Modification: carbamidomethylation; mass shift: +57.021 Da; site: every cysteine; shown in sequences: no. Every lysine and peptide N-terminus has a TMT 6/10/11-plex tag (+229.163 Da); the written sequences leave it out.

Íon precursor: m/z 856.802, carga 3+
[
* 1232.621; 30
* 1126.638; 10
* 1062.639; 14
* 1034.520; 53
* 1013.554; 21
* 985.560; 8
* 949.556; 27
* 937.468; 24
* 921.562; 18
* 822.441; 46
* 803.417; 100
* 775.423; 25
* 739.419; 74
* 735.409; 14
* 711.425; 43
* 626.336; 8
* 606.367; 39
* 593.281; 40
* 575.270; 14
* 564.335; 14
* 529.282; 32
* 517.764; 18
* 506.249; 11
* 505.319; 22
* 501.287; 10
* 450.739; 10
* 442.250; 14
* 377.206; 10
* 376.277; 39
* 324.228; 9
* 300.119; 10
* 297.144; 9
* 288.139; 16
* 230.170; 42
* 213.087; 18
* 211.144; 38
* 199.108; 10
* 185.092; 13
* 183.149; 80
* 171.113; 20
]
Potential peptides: {"M[Oxidation]ESPIPILPLPTPDSETEK": 0.99}
Modifications: oxidation on M1 | Chemical formula: C109[13C]8H192N22[15N]2O37S | Theoretical neutral mass: 2567.3810 Da | Matched intensity: 89% | Cleavages seen: 14 of 18 | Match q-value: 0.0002
Peak annotations:
- y1, 376.277
- y2, 505.319
- y3, 606.367
- y4, 735.409
- y5, 822.441
- y6, 937.468
- y7, 1034.520
- y7^2, 517.764
- y9, 1232.621
- b1, 377.206
- b2, 506.249
- b3, 593.281
- b5, 803.417
- b7, 1013.554
- b8, 1126.638
- b2-CH4SO, 442.250
- b3-CH4SO, 529.282
- b3-H2O, 575.270
- b4-CH4SO, 626.336
- b5-CH4SO, 739.419
- b7-CH4SO, 949.556
- b8-CH4SO, 1062.639
- a5, 775.423
- a7, 985.560
- PT-CO internal, 171.113
- PI-CO internal, 183.149
- SP internal, 185.092
- PT internal, 199.108
- PI internal, 211.144
- PD internal, 213.087
- PDS internal, 300.119
- IPI internal, 324.228
- tag ion, 230.170

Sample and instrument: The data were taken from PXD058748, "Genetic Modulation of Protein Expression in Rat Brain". Sample from Rattus norvegicus. Sample details: material: whole brain. Enzyme used for proteolysis: trypsin. Instrument = Orbitrap Fusion; fragmentation = HCD.